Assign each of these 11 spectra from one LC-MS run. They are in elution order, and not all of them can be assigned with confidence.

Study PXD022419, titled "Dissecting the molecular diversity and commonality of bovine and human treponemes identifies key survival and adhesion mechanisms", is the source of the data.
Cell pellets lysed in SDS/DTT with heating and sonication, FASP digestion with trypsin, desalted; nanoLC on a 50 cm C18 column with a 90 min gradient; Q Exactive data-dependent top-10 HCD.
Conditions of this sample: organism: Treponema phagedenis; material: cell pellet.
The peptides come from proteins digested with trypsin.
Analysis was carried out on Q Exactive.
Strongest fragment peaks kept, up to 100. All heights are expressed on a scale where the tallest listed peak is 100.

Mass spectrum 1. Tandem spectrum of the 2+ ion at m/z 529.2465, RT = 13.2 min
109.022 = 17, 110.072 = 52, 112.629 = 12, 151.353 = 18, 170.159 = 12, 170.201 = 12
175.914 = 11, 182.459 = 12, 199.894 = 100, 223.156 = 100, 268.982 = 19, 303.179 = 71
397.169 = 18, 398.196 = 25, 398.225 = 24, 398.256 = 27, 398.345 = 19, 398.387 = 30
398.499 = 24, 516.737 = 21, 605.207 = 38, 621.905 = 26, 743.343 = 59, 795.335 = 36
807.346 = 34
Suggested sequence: unidentified

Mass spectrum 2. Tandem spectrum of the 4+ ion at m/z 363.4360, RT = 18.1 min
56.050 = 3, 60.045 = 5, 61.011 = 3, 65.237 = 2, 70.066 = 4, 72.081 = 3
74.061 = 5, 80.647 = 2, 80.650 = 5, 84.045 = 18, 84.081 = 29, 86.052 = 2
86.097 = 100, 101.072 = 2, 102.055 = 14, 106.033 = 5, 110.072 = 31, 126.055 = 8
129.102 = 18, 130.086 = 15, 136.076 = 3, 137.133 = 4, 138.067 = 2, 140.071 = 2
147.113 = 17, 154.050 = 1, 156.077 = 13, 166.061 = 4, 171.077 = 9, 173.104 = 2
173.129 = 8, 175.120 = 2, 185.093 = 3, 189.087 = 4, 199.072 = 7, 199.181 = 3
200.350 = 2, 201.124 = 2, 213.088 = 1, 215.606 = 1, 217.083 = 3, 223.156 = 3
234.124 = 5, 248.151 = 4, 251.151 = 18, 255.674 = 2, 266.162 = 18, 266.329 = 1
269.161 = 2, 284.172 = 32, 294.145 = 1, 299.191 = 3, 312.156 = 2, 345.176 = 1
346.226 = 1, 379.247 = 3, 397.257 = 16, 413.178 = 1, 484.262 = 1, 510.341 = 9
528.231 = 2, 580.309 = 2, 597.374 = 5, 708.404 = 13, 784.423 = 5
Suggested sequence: no peptide assigned

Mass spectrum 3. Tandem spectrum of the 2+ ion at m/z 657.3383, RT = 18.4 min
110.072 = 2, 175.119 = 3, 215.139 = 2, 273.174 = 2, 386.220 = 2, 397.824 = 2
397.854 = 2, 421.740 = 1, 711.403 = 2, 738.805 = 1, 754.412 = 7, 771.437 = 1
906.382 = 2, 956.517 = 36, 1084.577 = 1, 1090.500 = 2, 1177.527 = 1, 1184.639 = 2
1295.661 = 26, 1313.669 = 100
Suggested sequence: unassigned

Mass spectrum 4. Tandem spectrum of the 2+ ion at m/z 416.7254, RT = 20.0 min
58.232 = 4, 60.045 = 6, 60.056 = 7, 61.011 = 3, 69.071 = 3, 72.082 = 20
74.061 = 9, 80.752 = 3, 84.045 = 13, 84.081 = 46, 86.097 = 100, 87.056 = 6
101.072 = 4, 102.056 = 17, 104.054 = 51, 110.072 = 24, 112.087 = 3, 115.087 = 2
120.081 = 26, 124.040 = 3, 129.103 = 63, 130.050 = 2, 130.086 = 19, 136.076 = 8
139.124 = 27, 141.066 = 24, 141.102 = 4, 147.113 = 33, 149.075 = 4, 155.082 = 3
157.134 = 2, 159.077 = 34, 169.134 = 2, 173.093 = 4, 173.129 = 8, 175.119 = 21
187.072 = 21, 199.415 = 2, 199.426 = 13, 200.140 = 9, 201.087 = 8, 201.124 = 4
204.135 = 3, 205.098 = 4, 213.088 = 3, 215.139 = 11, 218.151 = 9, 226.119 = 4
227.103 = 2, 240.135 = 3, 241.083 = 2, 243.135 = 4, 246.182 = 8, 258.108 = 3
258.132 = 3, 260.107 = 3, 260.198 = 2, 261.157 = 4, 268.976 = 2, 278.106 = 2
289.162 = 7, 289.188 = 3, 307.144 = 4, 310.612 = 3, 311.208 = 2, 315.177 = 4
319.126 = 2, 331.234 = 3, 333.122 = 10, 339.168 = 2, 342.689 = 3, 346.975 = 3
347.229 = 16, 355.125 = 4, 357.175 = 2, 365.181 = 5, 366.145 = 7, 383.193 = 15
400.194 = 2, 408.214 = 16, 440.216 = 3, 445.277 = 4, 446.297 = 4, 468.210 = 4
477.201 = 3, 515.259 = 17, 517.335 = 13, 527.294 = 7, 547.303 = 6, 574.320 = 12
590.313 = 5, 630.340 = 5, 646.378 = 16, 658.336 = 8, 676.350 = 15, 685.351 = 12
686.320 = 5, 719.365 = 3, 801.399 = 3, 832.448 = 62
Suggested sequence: GEEAVTVK
Posterior probability: 95%
Not ruled out: nothing close
Modified residues: none; Elemental formula: C35H61N9O14; Calculated monoisotopic mass: 831.4338 Da; Bonds covered: 6 of 7
Ion assignments:
147.113  y1
246.182  y2
347.229  y3
446.297  y4
517.335  y5
646.378  y6
187.072  b2
129.103  y1-H2O
130.086  y1-NH3
215.139  y4-NH3++
315.177  y6-NH3++
468.210  b5-H2O
159.077  a2
408.214  precursor-NH3++
832.448  precursor
72.082  immonium V
74.061  immonium T
84.045  immonium E-H2O
84.081  immonium K-NH3
102.056  immonium E

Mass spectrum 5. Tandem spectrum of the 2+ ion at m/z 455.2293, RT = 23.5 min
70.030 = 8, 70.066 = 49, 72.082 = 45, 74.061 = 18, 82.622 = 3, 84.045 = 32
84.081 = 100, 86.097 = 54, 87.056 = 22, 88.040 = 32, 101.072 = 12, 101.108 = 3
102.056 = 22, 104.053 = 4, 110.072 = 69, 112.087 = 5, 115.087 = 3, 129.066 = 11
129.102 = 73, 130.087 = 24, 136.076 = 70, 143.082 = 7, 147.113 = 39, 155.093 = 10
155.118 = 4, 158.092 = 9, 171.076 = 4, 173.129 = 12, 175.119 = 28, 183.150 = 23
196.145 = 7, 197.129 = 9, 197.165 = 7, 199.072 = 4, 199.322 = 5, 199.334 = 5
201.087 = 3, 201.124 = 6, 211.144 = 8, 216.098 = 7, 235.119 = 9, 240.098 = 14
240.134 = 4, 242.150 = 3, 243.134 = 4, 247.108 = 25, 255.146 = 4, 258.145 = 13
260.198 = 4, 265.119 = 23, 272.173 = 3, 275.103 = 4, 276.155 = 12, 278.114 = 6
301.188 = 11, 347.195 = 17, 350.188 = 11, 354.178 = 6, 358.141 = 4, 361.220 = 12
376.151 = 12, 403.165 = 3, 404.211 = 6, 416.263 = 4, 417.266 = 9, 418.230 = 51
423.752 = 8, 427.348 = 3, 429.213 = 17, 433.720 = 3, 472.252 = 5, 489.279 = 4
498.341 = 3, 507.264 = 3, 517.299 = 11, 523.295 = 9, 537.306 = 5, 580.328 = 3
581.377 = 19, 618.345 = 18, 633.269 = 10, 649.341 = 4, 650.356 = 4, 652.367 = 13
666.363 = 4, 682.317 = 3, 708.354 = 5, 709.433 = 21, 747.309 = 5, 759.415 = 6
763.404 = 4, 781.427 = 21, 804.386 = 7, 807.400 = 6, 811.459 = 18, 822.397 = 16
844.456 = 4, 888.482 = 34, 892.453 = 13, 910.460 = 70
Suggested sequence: unidentified

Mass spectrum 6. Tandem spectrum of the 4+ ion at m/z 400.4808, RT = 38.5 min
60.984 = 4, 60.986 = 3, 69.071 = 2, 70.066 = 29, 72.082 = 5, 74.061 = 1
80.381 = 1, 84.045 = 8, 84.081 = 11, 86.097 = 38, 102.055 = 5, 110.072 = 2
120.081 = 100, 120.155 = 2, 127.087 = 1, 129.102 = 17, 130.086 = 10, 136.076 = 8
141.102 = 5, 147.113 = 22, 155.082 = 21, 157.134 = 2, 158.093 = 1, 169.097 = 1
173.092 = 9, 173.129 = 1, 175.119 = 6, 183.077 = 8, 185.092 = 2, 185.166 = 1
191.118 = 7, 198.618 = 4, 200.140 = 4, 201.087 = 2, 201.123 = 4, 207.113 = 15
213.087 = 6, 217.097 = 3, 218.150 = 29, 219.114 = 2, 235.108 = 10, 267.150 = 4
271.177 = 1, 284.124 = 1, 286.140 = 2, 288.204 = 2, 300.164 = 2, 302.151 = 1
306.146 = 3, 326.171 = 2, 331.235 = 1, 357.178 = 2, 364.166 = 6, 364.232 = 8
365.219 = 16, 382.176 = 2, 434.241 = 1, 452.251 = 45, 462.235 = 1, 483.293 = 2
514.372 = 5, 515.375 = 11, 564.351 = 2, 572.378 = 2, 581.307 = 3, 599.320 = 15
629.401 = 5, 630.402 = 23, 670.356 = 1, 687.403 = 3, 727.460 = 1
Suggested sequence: no confident match

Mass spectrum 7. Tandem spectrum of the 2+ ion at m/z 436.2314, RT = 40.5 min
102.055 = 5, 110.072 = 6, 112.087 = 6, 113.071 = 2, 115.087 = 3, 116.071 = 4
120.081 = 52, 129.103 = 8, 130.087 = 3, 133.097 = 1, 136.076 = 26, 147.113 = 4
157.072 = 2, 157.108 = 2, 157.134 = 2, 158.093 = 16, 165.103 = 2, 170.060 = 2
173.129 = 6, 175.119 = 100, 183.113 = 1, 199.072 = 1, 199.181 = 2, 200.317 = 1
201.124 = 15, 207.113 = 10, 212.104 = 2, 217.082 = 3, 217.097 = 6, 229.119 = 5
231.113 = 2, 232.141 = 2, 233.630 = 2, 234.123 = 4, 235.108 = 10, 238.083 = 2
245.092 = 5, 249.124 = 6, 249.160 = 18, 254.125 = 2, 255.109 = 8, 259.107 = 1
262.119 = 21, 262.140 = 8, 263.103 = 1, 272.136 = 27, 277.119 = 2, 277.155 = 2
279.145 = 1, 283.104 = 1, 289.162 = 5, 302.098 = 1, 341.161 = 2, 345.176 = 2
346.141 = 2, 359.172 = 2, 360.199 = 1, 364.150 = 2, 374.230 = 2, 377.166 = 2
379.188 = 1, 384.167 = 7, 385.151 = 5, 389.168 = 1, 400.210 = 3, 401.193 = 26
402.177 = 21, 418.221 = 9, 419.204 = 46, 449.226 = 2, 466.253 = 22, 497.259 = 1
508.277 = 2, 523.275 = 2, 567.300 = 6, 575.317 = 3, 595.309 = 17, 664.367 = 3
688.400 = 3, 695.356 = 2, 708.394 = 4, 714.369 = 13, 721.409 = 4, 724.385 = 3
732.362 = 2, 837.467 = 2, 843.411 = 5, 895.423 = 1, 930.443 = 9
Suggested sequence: YISFVDK
Posterior probability: 80%
Not ruled out: anything else 20%
Ion assignments:
147.113  y1
262.140  y2
508.277  y4
595.309  y5
708.394  y6
277.155  b2
129.103  y1-H2O
130.087  y1-NH3
249.160  a2
120.081  immonium F
136.076  immonium Y
Probably mixed in: VEFSEFTPHGR, 3+, precursor 435.88. Ions: y1 175.119, b2 229.119, y2 232.141, y4 466.253, y5 567.300, y6 714.369, y7 843.411, y8 930.443

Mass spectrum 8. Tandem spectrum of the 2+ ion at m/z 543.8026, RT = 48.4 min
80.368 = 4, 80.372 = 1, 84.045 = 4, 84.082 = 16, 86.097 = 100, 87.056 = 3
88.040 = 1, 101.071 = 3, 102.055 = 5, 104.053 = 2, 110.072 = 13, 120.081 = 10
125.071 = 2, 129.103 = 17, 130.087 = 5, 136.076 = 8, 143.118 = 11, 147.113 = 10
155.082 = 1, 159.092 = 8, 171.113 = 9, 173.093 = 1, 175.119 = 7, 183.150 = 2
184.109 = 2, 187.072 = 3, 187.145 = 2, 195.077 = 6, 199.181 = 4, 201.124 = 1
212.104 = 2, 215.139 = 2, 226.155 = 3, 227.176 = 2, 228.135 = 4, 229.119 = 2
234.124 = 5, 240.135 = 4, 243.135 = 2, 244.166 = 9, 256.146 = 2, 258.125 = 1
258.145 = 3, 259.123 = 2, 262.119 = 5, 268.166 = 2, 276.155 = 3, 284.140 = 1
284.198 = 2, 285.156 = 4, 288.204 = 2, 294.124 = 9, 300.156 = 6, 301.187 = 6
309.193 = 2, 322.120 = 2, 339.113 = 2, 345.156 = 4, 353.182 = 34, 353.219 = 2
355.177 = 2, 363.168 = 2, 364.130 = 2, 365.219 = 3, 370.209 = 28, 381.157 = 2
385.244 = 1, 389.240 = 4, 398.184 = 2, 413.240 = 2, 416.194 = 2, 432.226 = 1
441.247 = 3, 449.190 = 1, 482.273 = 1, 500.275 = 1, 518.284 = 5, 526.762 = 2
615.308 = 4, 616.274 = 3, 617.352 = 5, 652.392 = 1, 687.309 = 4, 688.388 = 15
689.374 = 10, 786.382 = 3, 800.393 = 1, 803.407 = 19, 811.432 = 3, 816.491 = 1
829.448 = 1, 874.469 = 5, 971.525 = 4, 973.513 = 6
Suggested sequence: not identified

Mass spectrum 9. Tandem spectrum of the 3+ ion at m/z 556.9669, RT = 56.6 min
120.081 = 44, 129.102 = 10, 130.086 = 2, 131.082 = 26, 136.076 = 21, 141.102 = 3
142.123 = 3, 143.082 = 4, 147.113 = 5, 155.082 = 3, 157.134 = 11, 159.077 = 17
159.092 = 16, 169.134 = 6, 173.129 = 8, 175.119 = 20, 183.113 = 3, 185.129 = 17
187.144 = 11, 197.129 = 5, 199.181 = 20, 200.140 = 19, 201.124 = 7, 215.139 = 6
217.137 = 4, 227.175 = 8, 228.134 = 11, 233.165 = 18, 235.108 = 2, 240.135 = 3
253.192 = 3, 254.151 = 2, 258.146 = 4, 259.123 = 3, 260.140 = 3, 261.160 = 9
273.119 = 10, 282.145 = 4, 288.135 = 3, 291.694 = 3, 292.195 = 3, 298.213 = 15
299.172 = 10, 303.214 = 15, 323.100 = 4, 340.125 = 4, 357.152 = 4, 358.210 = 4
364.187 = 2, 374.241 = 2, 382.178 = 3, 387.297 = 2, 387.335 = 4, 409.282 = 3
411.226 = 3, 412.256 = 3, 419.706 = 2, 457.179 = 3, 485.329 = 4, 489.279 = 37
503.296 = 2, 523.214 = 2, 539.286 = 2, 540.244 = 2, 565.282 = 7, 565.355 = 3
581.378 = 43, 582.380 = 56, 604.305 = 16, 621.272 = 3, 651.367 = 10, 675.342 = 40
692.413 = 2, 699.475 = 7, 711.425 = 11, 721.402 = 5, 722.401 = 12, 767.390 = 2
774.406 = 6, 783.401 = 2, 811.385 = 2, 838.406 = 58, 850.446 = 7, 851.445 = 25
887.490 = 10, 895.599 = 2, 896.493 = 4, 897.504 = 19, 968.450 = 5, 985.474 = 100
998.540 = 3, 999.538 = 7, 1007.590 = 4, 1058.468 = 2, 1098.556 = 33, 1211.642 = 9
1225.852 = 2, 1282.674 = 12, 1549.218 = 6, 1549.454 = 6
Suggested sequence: SANIALIFYADGEKR at M+1
Posterior probability: 90%
Not ruled out: nothing close
Modified residues: none; Elemental formula: C75H118N20O23; Calculated monoisotopic mass: 1666.8679 Da; Bonds covered: 12 of 14
Ion assignments:
175.119  y1
303.214  y2
489.279  y4
604.305  y5
675.342  y6
838.406  y7
419.706  y7++
985.474  y8
1098.556  y9
1211.642  y10
1282.674  y11
159.077  b2
273.119  b3
968.450  y8-NH3
131.082  a2
157.134  internal IA-CO
185.129  internal IA
199.181  internal LI-CO
200.140  internal NI-CO
227.175  internal LI
228.134  internal NI
233.165  internal IF-CO
235.108  internal YA
240.135  internal EK-H2O
258.146  internal EK
261.160  internal IF
298.213  internal IAL
299.172  internal ANI
374.241  internal LIF
382.178  internal FYA
412.256  internal NIAL
120.081  immonium F
136.076  immonium Y

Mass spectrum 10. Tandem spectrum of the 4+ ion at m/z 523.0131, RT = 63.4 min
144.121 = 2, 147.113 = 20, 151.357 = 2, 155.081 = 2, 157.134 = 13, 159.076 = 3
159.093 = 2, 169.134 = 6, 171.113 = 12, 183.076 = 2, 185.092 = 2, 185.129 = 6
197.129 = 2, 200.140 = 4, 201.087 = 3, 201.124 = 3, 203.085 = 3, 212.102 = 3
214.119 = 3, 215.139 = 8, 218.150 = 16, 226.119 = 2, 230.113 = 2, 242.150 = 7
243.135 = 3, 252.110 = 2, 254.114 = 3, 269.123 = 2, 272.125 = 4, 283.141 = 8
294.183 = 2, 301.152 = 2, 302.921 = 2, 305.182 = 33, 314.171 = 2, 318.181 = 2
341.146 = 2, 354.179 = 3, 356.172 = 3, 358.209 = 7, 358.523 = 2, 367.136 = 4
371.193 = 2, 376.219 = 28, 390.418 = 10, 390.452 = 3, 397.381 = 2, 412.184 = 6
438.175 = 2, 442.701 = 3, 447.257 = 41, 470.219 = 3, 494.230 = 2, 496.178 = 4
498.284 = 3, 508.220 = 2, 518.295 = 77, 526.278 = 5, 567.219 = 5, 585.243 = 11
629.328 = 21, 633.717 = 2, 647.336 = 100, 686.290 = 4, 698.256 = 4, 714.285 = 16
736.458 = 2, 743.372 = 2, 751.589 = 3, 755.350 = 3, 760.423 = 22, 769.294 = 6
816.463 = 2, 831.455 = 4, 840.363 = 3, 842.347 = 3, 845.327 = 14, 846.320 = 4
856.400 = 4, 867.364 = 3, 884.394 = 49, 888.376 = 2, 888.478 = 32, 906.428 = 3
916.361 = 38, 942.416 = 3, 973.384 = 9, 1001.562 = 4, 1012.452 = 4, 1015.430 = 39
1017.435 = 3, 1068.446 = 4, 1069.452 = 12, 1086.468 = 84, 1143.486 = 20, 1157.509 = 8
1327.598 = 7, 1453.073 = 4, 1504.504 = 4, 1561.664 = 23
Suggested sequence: no confident match
Some peaks fit a peptide that may have been co-isolated: GIFAHNDEMALGAIEAAASAK, 4+, precursor 522.51. Ions: y1 147.113, b2 171.113, y2 218.150, y3 305.182, b3 318.181, y4 376.219, y5 447.257, y6 518.295, b5 526.278, y7 647.336, b7 755.350, y8 760.423, y9 831.455, b8 884.394, y10 888.478, y11 1001.562, b9 1015.430, b10 1086.468

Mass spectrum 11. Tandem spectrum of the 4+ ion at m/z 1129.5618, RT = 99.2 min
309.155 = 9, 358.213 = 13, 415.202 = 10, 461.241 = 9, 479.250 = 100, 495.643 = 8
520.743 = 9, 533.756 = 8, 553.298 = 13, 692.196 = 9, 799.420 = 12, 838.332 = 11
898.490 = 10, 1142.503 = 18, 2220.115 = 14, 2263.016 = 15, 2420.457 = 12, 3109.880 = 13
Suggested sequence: unknown